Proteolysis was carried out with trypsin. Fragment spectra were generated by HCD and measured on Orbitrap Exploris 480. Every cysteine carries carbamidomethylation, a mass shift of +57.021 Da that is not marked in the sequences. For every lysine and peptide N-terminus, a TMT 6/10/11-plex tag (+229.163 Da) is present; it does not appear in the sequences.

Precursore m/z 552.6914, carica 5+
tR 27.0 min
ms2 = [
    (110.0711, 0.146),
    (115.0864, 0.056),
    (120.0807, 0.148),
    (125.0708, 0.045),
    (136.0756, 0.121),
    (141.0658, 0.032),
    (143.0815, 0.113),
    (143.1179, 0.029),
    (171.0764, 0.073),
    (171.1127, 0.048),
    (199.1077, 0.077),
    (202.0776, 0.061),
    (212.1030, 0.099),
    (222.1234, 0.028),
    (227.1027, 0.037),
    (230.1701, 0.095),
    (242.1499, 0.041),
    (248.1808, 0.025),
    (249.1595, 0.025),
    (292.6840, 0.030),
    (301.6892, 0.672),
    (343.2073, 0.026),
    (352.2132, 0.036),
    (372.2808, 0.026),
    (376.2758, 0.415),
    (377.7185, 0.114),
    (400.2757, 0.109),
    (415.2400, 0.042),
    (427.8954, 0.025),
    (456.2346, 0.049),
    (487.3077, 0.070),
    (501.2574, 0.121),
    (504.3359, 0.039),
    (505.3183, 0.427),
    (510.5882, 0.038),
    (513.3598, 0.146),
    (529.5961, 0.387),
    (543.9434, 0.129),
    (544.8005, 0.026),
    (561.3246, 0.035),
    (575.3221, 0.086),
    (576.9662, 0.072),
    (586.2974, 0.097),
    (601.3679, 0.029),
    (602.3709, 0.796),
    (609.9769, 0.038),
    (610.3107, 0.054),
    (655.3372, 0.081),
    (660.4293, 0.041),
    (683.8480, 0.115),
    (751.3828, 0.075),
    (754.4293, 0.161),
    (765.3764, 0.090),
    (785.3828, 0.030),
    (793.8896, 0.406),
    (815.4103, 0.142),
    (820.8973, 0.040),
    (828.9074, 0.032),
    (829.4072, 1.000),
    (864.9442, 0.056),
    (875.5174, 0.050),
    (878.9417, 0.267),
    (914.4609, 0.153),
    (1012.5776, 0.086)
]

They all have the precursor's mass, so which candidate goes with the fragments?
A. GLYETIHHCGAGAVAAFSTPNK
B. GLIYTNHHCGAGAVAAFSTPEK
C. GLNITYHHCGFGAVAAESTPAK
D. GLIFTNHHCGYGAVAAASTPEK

D, i.e. GLIFTNHHCGYGAVAAASTPEK.

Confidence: high
Labelled peaks: y1 at 376.2758, y2 at 505.3183, y3 at 602.3709, y3^2+ at 301.6892, y4^2+ at 352.2132, b2 at 400.2757, b3 at 513.3598, b4 at 660.4293, b6 at 875.5174, b7 at 1012.5776, b8^2+ at 575.3221, b9^2+ at 655.3372, b10^2+ at 683.8480, b10^3+ at 456.2346, b11^2+ at 765.3764, b11^3+ at 510.5882, b12^2+ at 793.8896, b12^3+ at 529.5961, b13^2+ at 829.4072, b14^2+ at 878.9417, b14^3+ at 586.2974, b15^2+ at 914.4609, b15^3+ at 609.9769, y2-H2O at 487.3077, y3-H2O^2+ at 292.6840, y4-H2O^2+ at 343.2073, b12-NH3^2+ at 785.3828, b13-NH3^2+ at 820.8973, a2 at 372.2808, AA-CO internal at 115.0864, AA internal at 143.0815, AV-CO internal at 143.1179, AV internal at 171.1127, TP internal at 199.1077, PE internal at 227.1027, AVA internal at 242.1499, H immonium at 110.0711, F immonium at 120.0807, Y immonium at 136.0756, tag ion at 230.1701, b15^3+ M+1 at 610.3107